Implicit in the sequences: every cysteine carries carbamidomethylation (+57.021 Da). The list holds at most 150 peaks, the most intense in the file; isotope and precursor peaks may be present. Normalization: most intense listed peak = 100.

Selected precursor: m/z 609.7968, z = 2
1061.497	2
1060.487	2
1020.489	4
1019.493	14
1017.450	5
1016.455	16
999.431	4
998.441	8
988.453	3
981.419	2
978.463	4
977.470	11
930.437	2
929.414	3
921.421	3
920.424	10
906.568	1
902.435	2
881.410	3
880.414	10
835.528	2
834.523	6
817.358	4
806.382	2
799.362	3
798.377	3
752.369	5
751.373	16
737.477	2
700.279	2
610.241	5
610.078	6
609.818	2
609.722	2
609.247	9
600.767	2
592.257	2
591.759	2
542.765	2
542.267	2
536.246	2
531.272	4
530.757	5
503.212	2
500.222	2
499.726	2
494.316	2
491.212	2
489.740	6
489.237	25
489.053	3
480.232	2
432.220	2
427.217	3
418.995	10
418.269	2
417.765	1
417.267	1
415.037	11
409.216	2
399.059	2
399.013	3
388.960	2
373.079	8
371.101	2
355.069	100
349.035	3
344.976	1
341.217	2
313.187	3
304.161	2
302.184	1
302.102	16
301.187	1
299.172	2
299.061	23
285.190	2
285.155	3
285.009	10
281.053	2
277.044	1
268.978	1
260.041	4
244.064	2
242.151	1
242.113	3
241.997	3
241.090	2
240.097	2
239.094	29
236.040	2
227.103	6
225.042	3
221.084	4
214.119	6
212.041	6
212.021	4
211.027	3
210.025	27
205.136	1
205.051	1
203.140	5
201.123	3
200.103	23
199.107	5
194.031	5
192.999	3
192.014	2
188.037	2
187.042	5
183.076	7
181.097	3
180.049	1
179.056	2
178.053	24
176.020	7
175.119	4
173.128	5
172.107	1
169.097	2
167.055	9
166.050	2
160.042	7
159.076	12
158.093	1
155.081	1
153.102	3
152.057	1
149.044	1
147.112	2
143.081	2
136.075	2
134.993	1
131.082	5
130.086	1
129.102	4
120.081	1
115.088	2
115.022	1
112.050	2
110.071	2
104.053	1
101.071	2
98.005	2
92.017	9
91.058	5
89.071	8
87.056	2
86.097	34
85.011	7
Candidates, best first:
1) AQVNNRDMSIA (confident)
Mods: none
Monoisotopic mass: 1217.5823 Da
Error: -2.6 ppm
Bond coverage: 7 of 10
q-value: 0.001
Neutral mass: 1217.579 Da
Fragment matches: 86.097 imm. L/I, 87.056 imm. N, 101.071 imm. Q, 104.053 imm. M, 172.107 a2, 183.076 b2-NH3, 200.103 b2, 203.140 y2, 299.172 b3, 499.726 b9-H2O(2+), 500.222 b9-H2O(2+)+i, 536.246 y5, 798.377 b7, 806.382 y7, 920.424 y8, 921.421 y8+i, 929.414 b8, 998.441 b9-H2O, 999.431 b9-NH3, 1016.455 b9, 1017.450 b9+i, 1019.493 y9, 1020.489 y9+i

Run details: Proteins were cut into peptides with trypsin. For these measurements the instrument was Q Exactive.